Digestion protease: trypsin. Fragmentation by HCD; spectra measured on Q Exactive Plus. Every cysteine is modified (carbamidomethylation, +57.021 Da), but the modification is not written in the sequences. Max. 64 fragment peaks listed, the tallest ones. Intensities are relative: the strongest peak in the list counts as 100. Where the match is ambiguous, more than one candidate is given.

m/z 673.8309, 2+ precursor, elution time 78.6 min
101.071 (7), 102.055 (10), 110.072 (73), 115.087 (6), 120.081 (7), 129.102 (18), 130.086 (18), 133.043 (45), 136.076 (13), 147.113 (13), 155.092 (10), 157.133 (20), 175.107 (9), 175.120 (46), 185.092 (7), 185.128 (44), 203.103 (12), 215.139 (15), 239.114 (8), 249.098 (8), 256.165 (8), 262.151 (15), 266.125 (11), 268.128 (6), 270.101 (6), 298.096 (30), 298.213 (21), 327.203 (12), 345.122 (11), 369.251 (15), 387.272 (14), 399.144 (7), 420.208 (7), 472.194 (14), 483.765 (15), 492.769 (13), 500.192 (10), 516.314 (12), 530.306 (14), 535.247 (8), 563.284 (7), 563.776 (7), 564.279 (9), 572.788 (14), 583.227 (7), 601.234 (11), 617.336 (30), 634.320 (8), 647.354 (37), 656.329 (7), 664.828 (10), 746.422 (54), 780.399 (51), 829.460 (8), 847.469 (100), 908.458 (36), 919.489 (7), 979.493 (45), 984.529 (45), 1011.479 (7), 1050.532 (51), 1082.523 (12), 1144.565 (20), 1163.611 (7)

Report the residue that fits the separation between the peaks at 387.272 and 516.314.
Subtraction gives 129.042, which matches the residue mass of glutamate (E) (129.043).

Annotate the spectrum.
102.055 immonium E
110.072 immonium H
133.043 immonium C(cam)
175.107 a2
175.120 y1
185.092 b2-H2O
203.103 b2
239.114 int HT
270.101 int CH-CO
298.096 int CH
345.122 b3-H2O
387.272 y3
399.144 int TCH
472.194 a4
483.765 y8-H2O++
492.769 y8++
500.192 b4
516.314 y4
563.776 y9-H2O++
564.279 y9-H2O++ iso1
572.788 y9++
583.227 b5-H2O
601.234 b5
647.354 y5
664.828 p-H2O++
746.422 y6
829.460 y7-H2O
847.469 y7
984.529 y8
1144.565 y9

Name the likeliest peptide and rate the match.
TTCHTVMEVLR
Assignment confidence: 99%
Could also be: none in contention

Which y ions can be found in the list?
y1, y3, y4, y5, y6, y7, y8 and y9.

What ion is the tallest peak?
The peak at m/z 847.469 is assigned to y7, which represents the last 7 residues (TVMEVLR), charge 1+.